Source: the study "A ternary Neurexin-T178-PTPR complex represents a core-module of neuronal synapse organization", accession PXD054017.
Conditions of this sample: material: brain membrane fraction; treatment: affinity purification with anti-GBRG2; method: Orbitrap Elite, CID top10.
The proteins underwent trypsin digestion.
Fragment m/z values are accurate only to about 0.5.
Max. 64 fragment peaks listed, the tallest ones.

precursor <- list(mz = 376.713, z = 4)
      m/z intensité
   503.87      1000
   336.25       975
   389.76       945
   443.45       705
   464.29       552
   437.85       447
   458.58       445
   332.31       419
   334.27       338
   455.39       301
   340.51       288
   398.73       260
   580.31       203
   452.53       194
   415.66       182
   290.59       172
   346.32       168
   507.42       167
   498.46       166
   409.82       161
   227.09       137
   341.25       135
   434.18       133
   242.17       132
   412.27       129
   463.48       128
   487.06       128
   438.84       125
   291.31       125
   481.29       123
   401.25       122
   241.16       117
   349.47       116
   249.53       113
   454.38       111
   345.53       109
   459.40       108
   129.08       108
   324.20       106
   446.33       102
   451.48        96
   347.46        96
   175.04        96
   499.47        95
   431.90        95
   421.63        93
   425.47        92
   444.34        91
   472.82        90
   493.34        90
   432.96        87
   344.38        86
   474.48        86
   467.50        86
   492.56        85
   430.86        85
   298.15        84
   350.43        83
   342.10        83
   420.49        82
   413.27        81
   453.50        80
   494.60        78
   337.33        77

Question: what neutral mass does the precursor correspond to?
That works out to 1502.823 Da: (m/z − 1.00728) × 4.

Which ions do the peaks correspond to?
242.17 = b2; 334.27 = y6++; 336.25 = y9+++; 398.73 = y7++; 412.27 = y3; 455.39 = y8++; 464.29 = y12+++; 494.60 = y9-H2O++; 498.46 = b4; 503.87 = y9++; 580.31 = y5

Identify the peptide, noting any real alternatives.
{"LKQQPLESPAHQK": "99%"}

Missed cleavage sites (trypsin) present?
Number missed: 1, directly after K2.